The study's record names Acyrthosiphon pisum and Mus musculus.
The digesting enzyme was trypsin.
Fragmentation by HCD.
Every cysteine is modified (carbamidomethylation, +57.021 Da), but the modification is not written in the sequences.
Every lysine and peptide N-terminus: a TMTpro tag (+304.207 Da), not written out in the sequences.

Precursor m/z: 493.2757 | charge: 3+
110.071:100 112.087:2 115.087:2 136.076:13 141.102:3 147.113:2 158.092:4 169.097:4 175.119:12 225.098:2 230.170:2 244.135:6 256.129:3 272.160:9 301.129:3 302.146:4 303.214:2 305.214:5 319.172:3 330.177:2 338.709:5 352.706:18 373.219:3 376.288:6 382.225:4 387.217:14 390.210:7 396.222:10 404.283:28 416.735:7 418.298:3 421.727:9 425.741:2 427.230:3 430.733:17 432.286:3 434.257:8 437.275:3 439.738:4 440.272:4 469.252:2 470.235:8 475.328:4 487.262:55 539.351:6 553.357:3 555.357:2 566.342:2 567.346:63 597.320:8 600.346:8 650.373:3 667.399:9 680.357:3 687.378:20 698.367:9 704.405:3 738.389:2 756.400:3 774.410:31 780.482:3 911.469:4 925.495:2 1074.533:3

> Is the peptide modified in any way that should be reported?
None to report.

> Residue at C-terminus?
R, that is, arginine.

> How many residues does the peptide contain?
Length: 11 residues.

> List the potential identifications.
1. VYHSSLPASGR	99%

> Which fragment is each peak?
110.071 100 imm H
112.087 2 imm R-NH3
115.087 2 ?
136.076 13 imm Y
141.102 3 int PA-CO
147.113 2 ?
158.092 4 y1-NH3
169.097 4 int PA
175.119 12 y1
225.098 2 int HS
230.170 2 ?
244.135 6 y5++
256.129 3 int PAS
272.160 9 ?
301.129 3 int YH
302.146 4 y3-NH3
303.214 2 ?
305.214 5 whole tag
319.172 3 y3
330.177 2 ?
338.709 5 ?
352.706 18 b3++
373.219 3 ?
376.288 6 a1
382.225 4 ?
387.217 14 b4-H2O++
390.210 7 y4
396.222 10 b4++
404.283 28 b1
416.735 7 ?
418.298 3 ?
421.727 9 ?
425.741 2 ?
427.230 3 ?
430.733 17 b5-H2O++
432.286 3 ?
434.257 8 ?
437.275 3 ?
439.738 4 b5++
440.272 4 ?
469.252 2 y5-H2O
470.235 8 y5-NH3
475.328 4 ?
487.262 55 y5
539.351 6 a2
553.357 3 ?
555.357 2 ?
566.342 2 ?
567.346 63 b2
597.320 8 ?
600.346 8 y6
650.373 3 ?
667.399 9 ?
680.357 3 ?
687.378 20 y7
698.367 9 ?
704.405 3 b3
738.389 2 ?
756.400 3 y8-H2O
774.410 31 y8
780.482 3 ?
911.469 4 y9
925.495 2 ?
1074.533 3 y10

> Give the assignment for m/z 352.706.
The m/z 352.706 peak is b3++, meaning the first 3 residues (VYH), charge 2+.

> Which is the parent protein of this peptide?
Tapasin (Tapbp, Q9R233, Mus musculus), residues 387 to 397.

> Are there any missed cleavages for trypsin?
No site was missed.